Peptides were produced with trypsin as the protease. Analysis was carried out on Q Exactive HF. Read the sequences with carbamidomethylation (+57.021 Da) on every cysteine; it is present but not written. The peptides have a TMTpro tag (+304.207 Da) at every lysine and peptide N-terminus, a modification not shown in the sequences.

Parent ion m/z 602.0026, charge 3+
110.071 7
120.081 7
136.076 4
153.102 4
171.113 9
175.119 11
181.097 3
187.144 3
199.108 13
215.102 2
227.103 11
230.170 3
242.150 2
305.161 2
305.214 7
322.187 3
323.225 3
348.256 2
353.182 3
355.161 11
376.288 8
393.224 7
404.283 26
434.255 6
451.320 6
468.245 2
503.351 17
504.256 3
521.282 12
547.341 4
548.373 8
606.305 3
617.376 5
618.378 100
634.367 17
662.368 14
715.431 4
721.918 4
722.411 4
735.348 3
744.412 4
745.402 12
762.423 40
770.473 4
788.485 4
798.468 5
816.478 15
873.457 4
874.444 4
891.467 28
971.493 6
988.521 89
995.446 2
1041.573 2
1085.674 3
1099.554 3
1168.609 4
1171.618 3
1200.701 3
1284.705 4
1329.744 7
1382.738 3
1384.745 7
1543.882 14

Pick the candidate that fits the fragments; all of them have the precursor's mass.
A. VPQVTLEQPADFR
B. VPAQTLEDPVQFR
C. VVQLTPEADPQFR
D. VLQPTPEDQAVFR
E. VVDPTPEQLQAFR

It is E, VVDPTPEQLQAFR. b and y ions with a match: 3 for A, 3 for B, 4 for C, 3 for D and 13 for E.

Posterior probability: 0.99
Assignments: y1 (175.119), y2 (322.187), y3 (393.224), y4 (521.282), y5 (634.367), y6 (762.423), y7 (891.467), y8 (988.521), b1 (404.283), b2 (503.351), b3 (618.378), b4 (715.431), b5 (816.478), y2-17 (305.161), y4-17 (504.256), y6-17 (745.402), y7-18 (873.457), y7-17 (874.444), y8-17 (971.493), y10-18 (1168.609), b5-18 (798.468), a1 (376.288), a5 (788.485), int(PT-28) (171.113), int(PT-18) (181.097), int(PT) (199.108), int(VD) (215.102), int(PE) (227.103), int(QL) (242.150), int(PEQ) (355.161), int(PEQL) (468.245), imm(F) (120.081), tag ion (305.214)
Probably mixed in: ELDTVTLEDIKEHVR [z=4] - b2 (547.341), b3 (662.368), y6 (1085.674), y7 (1200.701), y8 (1329.744), y10 (1543.882)